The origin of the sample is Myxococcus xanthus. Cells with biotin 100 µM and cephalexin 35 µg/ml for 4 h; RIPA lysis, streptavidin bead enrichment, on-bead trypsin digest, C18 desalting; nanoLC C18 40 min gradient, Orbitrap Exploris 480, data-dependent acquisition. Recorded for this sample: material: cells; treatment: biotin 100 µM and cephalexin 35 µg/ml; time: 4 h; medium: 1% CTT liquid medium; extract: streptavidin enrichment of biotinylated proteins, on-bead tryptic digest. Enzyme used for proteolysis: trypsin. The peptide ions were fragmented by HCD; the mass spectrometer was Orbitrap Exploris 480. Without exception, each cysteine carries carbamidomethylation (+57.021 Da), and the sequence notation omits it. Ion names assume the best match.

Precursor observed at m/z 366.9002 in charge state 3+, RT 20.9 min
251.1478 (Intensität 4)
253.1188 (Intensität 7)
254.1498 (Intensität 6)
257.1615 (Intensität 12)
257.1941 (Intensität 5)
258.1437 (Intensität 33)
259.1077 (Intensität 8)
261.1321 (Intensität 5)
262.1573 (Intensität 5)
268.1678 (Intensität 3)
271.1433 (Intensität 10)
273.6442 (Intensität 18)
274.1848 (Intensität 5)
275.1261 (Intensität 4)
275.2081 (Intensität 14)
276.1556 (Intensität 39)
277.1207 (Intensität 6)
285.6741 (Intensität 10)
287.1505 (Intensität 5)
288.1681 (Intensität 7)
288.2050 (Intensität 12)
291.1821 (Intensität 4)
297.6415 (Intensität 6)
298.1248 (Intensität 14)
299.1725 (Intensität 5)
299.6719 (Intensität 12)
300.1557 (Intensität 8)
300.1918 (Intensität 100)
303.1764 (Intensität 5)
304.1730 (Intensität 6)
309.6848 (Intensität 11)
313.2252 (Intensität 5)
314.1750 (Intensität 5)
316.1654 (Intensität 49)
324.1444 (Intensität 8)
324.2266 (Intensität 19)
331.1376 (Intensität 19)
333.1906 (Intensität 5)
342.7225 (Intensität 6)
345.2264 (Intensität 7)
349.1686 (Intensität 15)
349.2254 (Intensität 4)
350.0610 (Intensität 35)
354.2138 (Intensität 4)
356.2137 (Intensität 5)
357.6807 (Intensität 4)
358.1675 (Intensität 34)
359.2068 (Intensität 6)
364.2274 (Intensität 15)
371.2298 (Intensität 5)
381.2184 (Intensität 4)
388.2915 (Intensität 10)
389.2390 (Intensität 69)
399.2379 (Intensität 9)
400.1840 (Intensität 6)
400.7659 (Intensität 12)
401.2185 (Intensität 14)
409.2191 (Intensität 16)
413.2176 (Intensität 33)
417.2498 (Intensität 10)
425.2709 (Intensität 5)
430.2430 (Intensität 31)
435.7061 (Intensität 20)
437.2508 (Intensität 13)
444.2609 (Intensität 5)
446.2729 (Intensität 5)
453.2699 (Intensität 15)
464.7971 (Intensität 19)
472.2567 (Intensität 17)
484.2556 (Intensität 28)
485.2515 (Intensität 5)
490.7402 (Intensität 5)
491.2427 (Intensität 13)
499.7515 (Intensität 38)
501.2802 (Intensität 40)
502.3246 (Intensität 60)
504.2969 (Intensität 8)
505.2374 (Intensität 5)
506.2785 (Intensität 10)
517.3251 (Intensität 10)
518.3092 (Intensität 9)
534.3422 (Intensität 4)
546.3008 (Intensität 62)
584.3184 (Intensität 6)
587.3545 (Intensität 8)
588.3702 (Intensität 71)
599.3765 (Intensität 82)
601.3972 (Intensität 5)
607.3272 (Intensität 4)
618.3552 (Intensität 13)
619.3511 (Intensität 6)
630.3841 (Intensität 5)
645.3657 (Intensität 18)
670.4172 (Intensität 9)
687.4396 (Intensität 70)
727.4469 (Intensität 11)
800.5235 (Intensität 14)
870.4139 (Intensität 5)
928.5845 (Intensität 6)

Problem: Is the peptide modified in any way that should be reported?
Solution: No modifications to list.

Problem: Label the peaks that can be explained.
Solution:
275.2081 → y2 +KK
388.2915 → y3 +L
588.3702 → y5 +AE
687.4396 → y6 +V
800.5235 → y7 +I
400.7659 → y7++
928.5845 → y9 +GA
464.7971 → y9++
299.1725 → b4
670.4172 → y6-NH3

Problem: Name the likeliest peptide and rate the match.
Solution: AVGAIVAELKK
Chance of being right: 99%
Alternative assignments: none in contention

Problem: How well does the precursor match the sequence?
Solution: -1.9 ppm, based on a calculated m/z of 366.9009.